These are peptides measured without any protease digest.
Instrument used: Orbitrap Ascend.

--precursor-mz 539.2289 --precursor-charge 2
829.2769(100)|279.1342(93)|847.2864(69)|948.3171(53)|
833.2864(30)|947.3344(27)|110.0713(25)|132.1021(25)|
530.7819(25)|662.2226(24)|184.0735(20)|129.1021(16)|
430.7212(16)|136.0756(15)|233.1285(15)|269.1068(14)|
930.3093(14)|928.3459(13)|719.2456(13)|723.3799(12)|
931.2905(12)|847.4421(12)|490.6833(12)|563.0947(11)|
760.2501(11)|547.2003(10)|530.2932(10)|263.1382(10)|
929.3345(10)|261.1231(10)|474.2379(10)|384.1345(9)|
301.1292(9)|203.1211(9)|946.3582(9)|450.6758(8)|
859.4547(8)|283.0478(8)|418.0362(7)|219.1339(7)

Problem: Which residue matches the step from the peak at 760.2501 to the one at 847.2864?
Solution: Gap: 87.0363 | Match: serine (S) | Residue mass: 87.0320

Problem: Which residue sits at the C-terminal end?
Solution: Leucine or isoleucine, L/I.

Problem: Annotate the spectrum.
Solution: 829.2769 b7-18; 847.2864 b7; 110.0713 imm. H; 132.1021 y1; 136.0756 imm. Y; 928.3459 b8-18; 760.2501 b6; 929.3345 b8-17; 301.1292 b2; 946.3582 b8

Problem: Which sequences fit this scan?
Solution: YHDDDNSVL - 0.99
Probably co-isolated: MHDYDGNNL/2 at m/z 539.72, with 269.1068 b2; 384.1345 b3; 547.2003 b4; 662.2226 b5; 719.2456 b6; 833.2864 b7; 947.3344 b8